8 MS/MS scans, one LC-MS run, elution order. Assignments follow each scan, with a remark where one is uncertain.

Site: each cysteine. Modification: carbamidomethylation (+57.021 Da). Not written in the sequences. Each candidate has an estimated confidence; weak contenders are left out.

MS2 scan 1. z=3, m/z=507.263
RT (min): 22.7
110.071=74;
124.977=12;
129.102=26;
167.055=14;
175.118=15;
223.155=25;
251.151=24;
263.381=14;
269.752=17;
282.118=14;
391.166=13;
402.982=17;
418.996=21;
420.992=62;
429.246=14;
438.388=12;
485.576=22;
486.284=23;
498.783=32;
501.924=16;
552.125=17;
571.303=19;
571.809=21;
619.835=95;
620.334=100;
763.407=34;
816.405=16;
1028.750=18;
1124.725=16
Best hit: GSHPSSTPQRVPNR (60%)
Matched peaks:
620.334	y11++ isotope
619.835	y11++
110.071	immonium H
571.809	y10++ isotope
571.303	y10++
175.118	y1+
282.118	b3+

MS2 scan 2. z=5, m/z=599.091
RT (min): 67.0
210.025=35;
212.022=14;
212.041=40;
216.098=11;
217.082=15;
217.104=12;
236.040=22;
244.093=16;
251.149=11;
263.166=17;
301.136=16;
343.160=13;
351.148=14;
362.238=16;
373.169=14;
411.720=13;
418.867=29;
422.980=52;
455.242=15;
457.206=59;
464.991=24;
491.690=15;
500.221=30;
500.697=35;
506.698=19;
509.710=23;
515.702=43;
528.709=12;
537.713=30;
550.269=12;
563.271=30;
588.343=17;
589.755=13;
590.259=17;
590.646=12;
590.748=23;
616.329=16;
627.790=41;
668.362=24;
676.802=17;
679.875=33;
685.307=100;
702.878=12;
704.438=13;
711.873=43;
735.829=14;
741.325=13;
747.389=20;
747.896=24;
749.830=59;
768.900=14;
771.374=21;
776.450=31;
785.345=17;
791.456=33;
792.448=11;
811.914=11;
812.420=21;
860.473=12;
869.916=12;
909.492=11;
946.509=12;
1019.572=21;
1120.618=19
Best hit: RGLRDSHSSEEDEASSQTDLSQTISKK (99%)
Theoretical neutral mass: 2990.4177 Da
Organism: Homo sapiens
Residues the ladder does not order: R1-H7, S9-E10, S16-Q17, D19-L20, Q22-I24, S25-K27
Matched peaks:
685.307	b12++
457.206	b12+++
749.830	b13++
711.873	y13++
627.790	b11++
791.456	y7+
500.221	b13+++
563.271	b10++
418.867	b11+++
668.362	y12++
747.896	y14++ isotope
1019.572	y9+
812.420	y15++ isotope
747.389	y14++
1120.618	y10+
676.802	b12-NH3++
785.345	b14++
362.238	y3+
616.329	y11-NH3++
217.082	int. SE
455.242	b8++
704.438	y6+
411.720	b7++
741.325	b13-NH3++
702.878	y13-H2O++
216.098	int. SQ
811.914	y15++

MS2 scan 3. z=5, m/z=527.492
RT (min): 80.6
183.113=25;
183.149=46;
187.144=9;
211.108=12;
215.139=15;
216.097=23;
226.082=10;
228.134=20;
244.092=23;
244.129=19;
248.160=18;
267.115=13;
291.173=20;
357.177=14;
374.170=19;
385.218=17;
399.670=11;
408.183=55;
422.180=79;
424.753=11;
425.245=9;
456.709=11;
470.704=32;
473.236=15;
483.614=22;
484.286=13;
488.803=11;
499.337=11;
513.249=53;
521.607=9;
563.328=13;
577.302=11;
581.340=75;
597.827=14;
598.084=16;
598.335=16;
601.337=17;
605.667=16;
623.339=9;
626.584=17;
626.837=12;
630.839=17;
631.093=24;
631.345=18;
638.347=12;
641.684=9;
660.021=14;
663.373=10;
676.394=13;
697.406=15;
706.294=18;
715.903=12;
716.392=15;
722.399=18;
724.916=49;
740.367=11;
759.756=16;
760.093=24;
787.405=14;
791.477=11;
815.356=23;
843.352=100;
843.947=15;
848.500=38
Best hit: LNEIDKESQKPFEVKGPLPVHTK (99%)
Theoretical neutral mass: 2632.4225 Da
Organism: Homo sapiens
Residues the ladder does not order: L1-N2, I4-K10, F12-V14, P17-L18, T22-K23
Matched peaks:
581.340	y5+
724.916	y13++
848.500	y8+
760.093	y20+++ isotope
483.614	y13+++
228.134	b2+
291.173	y5++
374.170	int. PFE
248.160	y2+
385.218	y3+
601.337	int. PFEVK
759.756	y20+++
473.236	int. KESQ
357.177	b3+
563.328	y5-H2O+
676.394	y12++
484.286	y4+
211.108	b2-NH3+
715.903	y13-H2O++
424.753	y8++
791.477	y7+
488.803	y9++

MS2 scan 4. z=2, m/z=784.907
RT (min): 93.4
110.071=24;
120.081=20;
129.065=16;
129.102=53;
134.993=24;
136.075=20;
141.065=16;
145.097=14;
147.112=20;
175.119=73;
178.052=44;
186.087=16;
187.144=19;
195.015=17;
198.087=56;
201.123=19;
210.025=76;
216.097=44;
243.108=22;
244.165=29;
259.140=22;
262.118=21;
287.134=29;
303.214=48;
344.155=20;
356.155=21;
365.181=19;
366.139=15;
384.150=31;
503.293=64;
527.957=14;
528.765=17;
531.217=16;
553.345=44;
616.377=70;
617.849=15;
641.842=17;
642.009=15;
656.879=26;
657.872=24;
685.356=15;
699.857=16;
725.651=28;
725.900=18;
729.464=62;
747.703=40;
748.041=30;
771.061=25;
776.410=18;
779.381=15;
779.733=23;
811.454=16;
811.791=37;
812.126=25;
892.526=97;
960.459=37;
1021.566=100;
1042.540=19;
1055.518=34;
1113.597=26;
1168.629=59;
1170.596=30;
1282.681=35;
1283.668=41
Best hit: QTNGFVQRHAPWK (90%)
Theoretical neutral mass: 1567.8008 Da
Residues the ladder does not order: Q1-N3, V6-W12
Matched peaks:
1021.566	y8+
1168.629	y9+
129.102	y1-H2O+
384.150	b4-NH3+
110.071	immonium H
344.155	b3+
120.081	immonium F
147.112	y1+
776.410	parent-NH3++
531.217	b5-NH3+

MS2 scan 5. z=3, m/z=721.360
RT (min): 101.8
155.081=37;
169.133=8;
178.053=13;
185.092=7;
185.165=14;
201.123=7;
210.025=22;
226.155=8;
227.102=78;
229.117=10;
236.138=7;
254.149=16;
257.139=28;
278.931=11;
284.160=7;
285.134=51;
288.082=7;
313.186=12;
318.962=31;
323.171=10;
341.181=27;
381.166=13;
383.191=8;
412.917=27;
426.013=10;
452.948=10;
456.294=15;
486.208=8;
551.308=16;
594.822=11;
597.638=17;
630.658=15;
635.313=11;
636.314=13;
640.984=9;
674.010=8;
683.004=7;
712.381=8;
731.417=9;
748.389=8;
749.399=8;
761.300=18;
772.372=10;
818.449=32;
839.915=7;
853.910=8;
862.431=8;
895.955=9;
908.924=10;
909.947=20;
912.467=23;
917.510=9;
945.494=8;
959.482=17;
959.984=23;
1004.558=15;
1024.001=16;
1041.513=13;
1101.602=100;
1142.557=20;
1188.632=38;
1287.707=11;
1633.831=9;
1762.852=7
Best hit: HFNSMSGPATLRKDYLVEP (90%)
Theoretical neutral mass: 2161.0626 Da
Organism: Homo sapiens
Residues the ladder does not order: H1-F2, N3-S4, M5-G7, P8-L16
Matched peaks:
227.102	y2-H2O+
285.134	b2+
257.139	a2+
959.984	b17++ isotope
909.947	b16++
761.300	b7+
959.482	b17++
1024.001	b18++
381.166	b3-H2O+
486.208	b4+

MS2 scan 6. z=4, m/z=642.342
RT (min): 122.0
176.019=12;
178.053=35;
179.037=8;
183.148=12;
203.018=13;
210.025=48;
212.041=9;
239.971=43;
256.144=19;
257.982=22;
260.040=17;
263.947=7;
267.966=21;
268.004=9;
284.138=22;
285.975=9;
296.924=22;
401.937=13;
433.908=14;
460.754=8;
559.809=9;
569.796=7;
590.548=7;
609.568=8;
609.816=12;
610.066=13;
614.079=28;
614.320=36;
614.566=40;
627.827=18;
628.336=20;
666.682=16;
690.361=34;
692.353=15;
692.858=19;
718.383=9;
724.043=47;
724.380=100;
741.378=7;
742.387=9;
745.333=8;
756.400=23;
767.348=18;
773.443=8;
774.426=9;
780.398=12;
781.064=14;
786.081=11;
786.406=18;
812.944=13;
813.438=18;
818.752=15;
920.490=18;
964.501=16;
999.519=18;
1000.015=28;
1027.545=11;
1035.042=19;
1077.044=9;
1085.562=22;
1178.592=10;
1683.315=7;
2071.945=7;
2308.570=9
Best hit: IPWTAASSQLKEHFAQFGHVRR (90%)
Theoretical neutral mass: 2565.3353 Da
Organism: Homo sapiens
Residues the ladder does not order: I1-P2, A6-S7, S8-Q9, H13-R22
Matched peaks:
724.380	y19+++ isotope
724.043	y19+++
690.361	y18+++
1000.015	y17++ isotope
756.400	y12++
1085.562	y19++
1035.042	y18++
692.858	y11++ isotope
627.827	y10++
920.490	y15++
999.519	y17++
666.682	y17+++
692.353	y11++
812.944	y13++
183.148	a2+
786.081	y20+++
1178.592	y20++
1077.044	y19-NH3++

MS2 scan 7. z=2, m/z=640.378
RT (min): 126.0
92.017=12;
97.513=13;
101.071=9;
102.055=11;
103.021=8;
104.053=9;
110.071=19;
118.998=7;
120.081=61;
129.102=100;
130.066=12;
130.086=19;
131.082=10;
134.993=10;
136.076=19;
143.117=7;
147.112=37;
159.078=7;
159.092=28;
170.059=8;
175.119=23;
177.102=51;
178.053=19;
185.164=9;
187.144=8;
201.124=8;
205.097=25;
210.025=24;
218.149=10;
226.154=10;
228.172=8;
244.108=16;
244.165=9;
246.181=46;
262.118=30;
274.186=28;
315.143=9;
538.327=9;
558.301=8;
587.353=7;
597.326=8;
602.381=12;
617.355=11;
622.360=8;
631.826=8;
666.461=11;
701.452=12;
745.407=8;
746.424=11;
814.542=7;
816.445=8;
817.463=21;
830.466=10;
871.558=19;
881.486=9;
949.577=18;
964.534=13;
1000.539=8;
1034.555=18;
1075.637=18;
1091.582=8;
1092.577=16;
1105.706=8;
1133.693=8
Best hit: GFGFGLVKLDVK (90%)
Theoretical neutral mass: 1278.7336 Da
Residues the ladder does not order: G1-F2, K8-D10
Matched peaks:
129.102	y1-H2O+
120.081	immonium F
177.102	a2+
246.181	y2+
147.112	y1+
262.118	b3+
205.097	b2+
130.086	y1-NH3+
871.558	y8+
1034.555	b10+
1075.637	y10+
244.108	b3-H2O+
602.381	y5+
701.452	y6+
538.327	y10++
228.172	y2-H2O+
814.542	y7+

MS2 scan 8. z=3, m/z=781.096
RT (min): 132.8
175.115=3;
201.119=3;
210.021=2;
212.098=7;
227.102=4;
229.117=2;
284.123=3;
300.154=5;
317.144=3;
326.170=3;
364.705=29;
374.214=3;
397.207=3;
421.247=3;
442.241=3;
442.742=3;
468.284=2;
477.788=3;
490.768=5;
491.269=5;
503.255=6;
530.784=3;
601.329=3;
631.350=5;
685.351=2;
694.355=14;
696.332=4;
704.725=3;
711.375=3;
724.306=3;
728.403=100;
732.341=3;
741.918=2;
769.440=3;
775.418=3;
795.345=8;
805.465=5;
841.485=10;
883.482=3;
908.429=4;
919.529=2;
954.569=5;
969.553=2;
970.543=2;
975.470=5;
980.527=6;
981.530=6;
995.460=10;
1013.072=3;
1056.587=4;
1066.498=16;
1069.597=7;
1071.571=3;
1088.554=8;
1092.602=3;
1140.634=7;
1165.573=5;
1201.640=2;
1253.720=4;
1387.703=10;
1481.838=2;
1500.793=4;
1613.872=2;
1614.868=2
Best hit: LDGGLDKLKEATIQLDELNQK (85%)
Theoretical neutral mass: 2340.2537 Da
Organism: Homo sapiens
Residues the ladder does not order: L1-D2, G3-E10, T12-Q14, L15-D16, E17-K21
Matched peaks:
1140.634	b11+
1069.597	b10+
631.350	y5+
775.418	parent-NH3+++
601.329	y10++
1201.640	y10+
741.918	b14++
229.117	b2+

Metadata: Organisms in this study: Homo sapiens and Mus musculus. Protease used: trypsin. Tandem mass spectra were obtained on Q Exactive.